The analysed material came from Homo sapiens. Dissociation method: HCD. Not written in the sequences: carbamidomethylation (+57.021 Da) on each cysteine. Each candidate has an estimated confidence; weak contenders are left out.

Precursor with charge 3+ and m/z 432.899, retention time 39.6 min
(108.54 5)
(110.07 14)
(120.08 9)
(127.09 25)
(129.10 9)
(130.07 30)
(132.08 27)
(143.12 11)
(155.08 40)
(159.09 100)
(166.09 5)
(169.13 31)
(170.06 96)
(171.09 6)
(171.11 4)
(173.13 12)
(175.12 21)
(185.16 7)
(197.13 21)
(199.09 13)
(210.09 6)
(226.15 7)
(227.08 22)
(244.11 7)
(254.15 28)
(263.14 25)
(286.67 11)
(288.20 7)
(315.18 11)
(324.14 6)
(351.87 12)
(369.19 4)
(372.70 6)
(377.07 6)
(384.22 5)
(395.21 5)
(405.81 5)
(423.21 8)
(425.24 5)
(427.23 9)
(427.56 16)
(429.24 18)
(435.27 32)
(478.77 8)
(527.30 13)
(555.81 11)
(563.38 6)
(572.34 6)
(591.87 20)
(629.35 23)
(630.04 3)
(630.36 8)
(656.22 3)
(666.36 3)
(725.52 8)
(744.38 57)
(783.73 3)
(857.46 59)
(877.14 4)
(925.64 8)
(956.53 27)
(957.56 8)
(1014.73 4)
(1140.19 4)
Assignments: 110.07 (imm. H), 120.08 (imm. F), 127.09 (int. GP-CO), 155.08 (int. GP), 159.09 (imm. W), 169.13 (int. PV-CO), 175.12 (y_1), 197.13 (int. PV), 244.11 (b_2), 254.15 (int. GPV), 286.67 (y_4²⁺), 288.20 (y_2), 315.18 (y_5²⁺), 351.87 (y_9³⁺), 372.70 (y_6²⁺), 425.24 (int. PVID), 427.23 (p-NH3³⁺), 429.24 (y_7²⁺), 435.27 (y_3), 478.77 (y_8²⁺), 527.30 (y_9²⁺), 555.81 (y_10²⁺), 572.34 (y_4), 629.35 (y_5), 744.38 (y_6), 857.46 (y_7), 956.53 (y_8)
Best hit: WGPVIDGHFLR [0.99]
Molecular formula: C62H89N17O14 | Matched intensity: 59% | Source protein: Thyroglobulin (TG, P01266) | Organism: Homo sapiens | Precursor neutral mass: 1295.675 Da